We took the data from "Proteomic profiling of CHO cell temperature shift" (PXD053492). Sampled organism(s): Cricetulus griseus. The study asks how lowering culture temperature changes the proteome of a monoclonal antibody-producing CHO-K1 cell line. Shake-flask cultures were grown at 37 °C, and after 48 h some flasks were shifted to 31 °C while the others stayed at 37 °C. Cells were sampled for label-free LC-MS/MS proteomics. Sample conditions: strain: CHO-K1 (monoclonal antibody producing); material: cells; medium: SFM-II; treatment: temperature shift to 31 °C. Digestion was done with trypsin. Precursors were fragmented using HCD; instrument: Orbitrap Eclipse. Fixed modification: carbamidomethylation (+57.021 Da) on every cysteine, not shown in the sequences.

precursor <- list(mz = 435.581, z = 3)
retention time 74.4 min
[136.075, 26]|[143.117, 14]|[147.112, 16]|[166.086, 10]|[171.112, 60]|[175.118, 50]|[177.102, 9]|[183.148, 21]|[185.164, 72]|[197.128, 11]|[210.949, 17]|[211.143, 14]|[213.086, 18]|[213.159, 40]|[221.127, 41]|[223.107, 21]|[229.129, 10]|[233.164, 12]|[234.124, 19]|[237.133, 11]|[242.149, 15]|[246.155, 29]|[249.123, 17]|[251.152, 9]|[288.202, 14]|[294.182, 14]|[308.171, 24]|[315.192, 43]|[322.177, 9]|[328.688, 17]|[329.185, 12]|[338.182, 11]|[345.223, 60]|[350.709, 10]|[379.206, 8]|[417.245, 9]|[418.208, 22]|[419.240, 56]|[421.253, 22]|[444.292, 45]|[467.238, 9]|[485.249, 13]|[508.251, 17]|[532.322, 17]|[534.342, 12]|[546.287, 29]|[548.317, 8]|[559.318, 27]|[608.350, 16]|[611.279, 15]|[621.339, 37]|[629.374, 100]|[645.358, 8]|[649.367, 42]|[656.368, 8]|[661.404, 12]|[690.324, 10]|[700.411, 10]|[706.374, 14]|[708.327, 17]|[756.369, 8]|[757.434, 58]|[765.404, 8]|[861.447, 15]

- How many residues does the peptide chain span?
  It has 12 residues.

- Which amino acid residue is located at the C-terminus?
  R, that is, arginine.

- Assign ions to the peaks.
    171.11 b2
  345.22 y3
  175.12 y1
  444.29 y4
  649.37 b6
  246.16 y2
  559.32 y5
  308.17 b3
  421.25 b4
  328.69 y6 2+
  861.45 b8
  143.12 a2
  534.34 b5
  229.13 y2-NH3
  656.37 y6

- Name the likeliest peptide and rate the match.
  1. GIHLLDPDVVAR (prob. 0.99)